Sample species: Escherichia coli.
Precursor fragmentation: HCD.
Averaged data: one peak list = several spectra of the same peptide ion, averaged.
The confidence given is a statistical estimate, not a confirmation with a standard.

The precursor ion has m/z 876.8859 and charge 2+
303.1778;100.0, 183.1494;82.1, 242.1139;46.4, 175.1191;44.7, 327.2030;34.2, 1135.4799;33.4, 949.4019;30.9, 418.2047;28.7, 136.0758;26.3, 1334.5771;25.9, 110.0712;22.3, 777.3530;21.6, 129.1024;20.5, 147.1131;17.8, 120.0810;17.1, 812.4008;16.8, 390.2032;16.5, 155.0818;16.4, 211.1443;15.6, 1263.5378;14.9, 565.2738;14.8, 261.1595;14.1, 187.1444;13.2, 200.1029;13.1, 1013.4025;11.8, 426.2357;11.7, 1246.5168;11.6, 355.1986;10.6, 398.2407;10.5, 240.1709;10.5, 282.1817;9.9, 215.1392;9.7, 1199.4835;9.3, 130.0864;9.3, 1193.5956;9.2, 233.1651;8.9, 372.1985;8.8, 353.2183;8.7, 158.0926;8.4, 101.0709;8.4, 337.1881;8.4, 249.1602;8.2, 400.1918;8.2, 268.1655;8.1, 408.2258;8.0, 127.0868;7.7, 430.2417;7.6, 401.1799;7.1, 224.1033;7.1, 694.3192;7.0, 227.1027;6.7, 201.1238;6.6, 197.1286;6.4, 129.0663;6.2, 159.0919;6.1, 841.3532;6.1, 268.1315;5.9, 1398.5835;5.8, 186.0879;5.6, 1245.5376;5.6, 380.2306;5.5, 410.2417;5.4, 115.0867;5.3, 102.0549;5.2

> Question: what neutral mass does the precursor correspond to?
The expression (m/z − 1.00728) × 2 evaluates to 1751.757 Da.

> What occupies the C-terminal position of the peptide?
Arginine, i.e. R.

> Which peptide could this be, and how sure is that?
#1 SGPIAQWGDM(+15.99)EFN(+0.98)GAR, almost certain, 99%

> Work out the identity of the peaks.
101.0709 imm. Q, 102.0549 imm. E, 120.0810 imm. F, 158.0926 y1-NH3, 159.0919 imm. W, 175.1191 y1, 224.1033 b3-H2O, 242.1139 b3, 268.1655 int GPI, 282.1817 int PIA, 303.1778 y3, 327.2030 a4, 337.1881 b4-H2O, 355.1986 b4, 398.2407 a5, 400.1918 y4-H2O, 401.1799 y4-NH3, 408.2258 b5-H2O, 410.2417 int PIAQ, 418.2047 y4, 426.2357 b5, 565.2738 y5, 694.3192 y6, 777.3530 y7-CH4SO, 841.3532 y7, 949.4019 y9-CH4SO, 1013.4025 y9, 1135.4799 y10-CH4SO, 1199.4835 y10, 1263.5378 y11-CH4SO, 1334.5771 y12-CH4SO, 1398.5835 y12